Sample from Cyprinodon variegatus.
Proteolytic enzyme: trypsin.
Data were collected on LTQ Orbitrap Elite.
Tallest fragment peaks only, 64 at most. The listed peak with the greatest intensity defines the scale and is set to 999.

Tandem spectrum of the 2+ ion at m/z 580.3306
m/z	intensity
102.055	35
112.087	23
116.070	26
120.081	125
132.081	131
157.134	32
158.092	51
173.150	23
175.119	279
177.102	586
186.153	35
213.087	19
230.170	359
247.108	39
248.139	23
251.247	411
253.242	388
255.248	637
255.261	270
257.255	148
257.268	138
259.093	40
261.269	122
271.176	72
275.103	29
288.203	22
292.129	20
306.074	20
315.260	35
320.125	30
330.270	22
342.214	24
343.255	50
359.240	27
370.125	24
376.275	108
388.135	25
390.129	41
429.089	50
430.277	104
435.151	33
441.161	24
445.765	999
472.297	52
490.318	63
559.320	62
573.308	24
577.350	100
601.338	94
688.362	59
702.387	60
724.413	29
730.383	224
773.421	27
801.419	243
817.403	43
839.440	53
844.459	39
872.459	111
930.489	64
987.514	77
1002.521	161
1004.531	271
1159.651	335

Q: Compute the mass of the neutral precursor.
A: The calculation (m/z − 1.00728) × 2 returns 1158.647 Da.

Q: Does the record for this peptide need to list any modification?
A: Yes - a TMT 6/10/11-plex tag on the N-terminus.

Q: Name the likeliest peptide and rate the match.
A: (tmt)-LEEEAALR 99%

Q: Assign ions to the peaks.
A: 102.06 Imm-E, 112.09 Imm-R-NH3, 158.09 y1-NH3, 175.12 y1, 230.17 tag ion, 271.18 y2-NH3, 288.20 y2, 315.26 a1, 342.21 y3-NH3, 343.26 b1, 359.24 y3, 430.28 y4, 472.30 b2, 559.32 y5, 601.34 b3, 688.36 y6, 702.39 a4, 730.38 b4, 773.42 a5, 801.42 b5, 817.40 y7, 844.46 a6, 872.46 b6, 1159.65 prec

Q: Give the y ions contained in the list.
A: y1, y2, y3, y4, y5, y6 and y7.

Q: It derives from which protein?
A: Serine/threonine-protein phosphatase (A0A3Q2DVF5), residues 54 to 61; it is shared, with other genes numbering 3.